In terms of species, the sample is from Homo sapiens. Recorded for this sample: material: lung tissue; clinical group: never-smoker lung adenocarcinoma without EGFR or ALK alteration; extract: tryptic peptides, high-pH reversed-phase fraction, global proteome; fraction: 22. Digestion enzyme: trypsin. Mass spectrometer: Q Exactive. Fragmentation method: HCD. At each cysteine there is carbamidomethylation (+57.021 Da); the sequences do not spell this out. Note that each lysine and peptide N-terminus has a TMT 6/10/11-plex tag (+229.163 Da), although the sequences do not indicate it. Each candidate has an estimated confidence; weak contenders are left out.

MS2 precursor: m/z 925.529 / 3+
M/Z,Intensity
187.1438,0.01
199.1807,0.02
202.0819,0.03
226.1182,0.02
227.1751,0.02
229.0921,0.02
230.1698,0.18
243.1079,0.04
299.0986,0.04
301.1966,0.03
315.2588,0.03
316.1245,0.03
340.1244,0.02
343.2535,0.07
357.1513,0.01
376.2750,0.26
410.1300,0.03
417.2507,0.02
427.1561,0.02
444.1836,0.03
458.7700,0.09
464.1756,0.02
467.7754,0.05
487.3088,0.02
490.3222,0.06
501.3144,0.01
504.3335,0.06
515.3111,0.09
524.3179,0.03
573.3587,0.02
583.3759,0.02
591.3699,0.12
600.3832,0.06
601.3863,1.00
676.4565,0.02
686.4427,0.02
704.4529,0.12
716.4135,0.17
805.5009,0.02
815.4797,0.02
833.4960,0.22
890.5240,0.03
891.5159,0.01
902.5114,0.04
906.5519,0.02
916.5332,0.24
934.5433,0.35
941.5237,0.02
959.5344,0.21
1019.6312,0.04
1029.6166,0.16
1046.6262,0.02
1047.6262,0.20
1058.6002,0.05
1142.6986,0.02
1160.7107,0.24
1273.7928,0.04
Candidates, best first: {"IFTLETILISNNQVGSVDPQK": "confident, 99%"}
Modified residues: only the fixed ones | Chemical formula: C119[13C]8H210N28[15N]2O38 | Calculated mass: 2773.5631 Da | Share of listed intensity explained: 89% | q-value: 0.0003 | Neutral mass: 2773.565 Da | Order not shown by the fragments: S10-Q13
Explained peaks:
376.2750 y1
504.3335 y2
601.3863 y3
301.1966 y3^2+
716.4135 y4
815.4797 y5
902.5114 y6
959.5344 y7
1058.6002 y8
343.2535 b1
490.3222 b2
591.3699 b3
704.4529 b4
833.4960 b5
934.5433 b6
1047.6262 b7
1160.7107 b8
1273.7928 b9
487.3088 y2-NH3
583.3759 y3-H2O
941.5237 y7-H2O
573.3587 b3-H2O
686.4427 b4-H2O
916.5332 b6-H2O
1029.6166 b7-H2O
1142.6986 b8-H2O
315.2588 a1
676.4565 a4
805.5009 a5
906.5519 a6
1019.6312 a7
199.1807 internal IL-CO
202.0819 internal SN
226.1182 internal PQ
227.1751 internal IL
229.0921 internal NN
243.1079 internal NQ
316.1245 internal SNN
357.1513 internal NNQ
444.1836 internal SNNQ
230.1698 tag ion